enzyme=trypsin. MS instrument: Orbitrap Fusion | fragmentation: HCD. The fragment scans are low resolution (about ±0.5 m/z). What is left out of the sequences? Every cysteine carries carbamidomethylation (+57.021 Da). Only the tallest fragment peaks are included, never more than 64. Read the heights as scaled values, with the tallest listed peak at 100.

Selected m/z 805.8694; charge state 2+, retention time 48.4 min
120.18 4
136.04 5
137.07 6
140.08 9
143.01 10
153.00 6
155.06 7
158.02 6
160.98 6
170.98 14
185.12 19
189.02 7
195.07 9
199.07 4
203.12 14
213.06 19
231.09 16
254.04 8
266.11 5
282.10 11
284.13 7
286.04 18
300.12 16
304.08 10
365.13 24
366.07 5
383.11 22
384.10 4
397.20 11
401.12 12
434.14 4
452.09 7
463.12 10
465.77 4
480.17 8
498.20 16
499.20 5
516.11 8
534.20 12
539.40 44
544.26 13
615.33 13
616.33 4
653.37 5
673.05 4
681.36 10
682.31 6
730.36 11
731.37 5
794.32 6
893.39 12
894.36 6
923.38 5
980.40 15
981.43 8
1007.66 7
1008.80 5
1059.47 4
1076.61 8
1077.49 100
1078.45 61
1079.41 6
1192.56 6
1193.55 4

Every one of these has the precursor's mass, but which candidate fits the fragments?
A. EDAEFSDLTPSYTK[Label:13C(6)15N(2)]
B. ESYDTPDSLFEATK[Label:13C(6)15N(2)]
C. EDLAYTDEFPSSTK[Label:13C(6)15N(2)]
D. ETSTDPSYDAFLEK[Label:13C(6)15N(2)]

D, i.e. ETSTDPSYDAFLEK[Label:13C(6)15N(2)].

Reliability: almost certain, 99%
Ion assignments:
120.18 F immonium
136.04 Y immonium
137.07 y1-H2O
155.06 y1
203.12 a2
213.06 b2-H2O
231.09 b2
266.11 y2-H2O
284.13 y2
300.12 b3-H2O
397.20 y3
401.12 b4-H2O
516.11 b5-H2O
534.20 b5
539.40 y9²⁺
544.26 y4
615.33 y5
616.33 y5+i
730.36 y6
731.37 y6+i
893.39 y7
894.36 y7+i
980.40 y8
981.43 y8+i
1059.47 y9-H2O
1077.49 y9
1078.45 y9+i
1192.56 y10
1193.55 y10+i